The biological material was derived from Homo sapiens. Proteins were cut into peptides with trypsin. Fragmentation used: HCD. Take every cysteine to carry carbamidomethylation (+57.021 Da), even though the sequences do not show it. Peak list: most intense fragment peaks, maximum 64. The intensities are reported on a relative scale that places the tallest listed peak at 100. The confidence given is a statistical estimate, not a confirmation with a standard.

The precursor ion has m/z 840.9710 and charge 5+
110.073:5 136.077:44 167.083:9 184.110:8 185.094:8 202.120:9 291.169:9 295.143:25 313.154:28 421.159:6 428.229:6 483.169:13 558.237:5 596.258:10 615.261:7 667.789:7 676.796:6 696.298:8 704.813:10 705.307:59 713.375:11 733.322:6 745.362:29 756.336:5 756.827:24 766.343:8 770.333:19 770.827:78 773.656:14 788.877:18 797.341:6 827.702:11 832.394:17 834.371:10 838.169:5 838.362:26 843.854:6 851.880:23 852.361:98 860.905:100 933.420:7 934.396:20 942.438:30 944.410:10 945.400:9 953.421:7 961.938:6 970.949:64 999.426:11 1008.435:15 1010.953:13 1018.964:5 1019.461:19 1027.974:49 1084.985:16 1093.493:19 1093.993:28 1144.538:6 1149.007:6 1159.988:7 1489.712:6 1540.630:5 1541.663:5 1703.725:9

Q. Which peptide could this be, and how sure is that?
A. (+43.01)-MNGHISNHPSSFGMYPSQMNGYGSSPTFSQTDREHGSK (0.99)

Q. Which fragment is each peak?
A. Imm-H at 110.073; Imm-Y at 136.077; PS-H2O internal at 167.083; PS internal at 185.094; y3+ at 291.169; PSQ-H2O internal at 295.143; PSQ internal at 313.154; y4+ at 428.229; PSQMN internal at 558.237; b5+ at 596.258; PSQMNG internal at 615.261; b12-H2O++ at 667.789; b12++ at 676.796; b13-H2O++ at 696.298; b13++ at 705.307; y6+ at 713.375; y13++ at 745.362; b14++ at 770.827; y14++ at 788.877; b7+ at 797.341; y15++ at 832.394; b15-NH3++ at 843.854; b15++ at 852.361; y16++ at 860.905; y17-H2O++ at 933.420; b8+ at 934.396; y17++ at 942.438; b17++ at 944.410; y18-H2O++ at 961.938; y18++ at 970.949; y27+++ at 999.426; b18++ at 1008.435; y19-H2O++ at 1018.964; y19-NH3++ at 1019.461; y19++ at 1027.974; y20-NH3++ at 1084.985; y20++ at 1093.493; y20++ isotope at 1093.993; y10+ at 1144.538; y21-NH3++ at 1149.007; y13+ at 1489.712; b14+ at 1540.630; b15+ at 1703.725

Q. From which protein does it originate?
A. Epidermal growth factor receptor kinase substrate 8 (EPS8, Q12929), residues 1 to 38.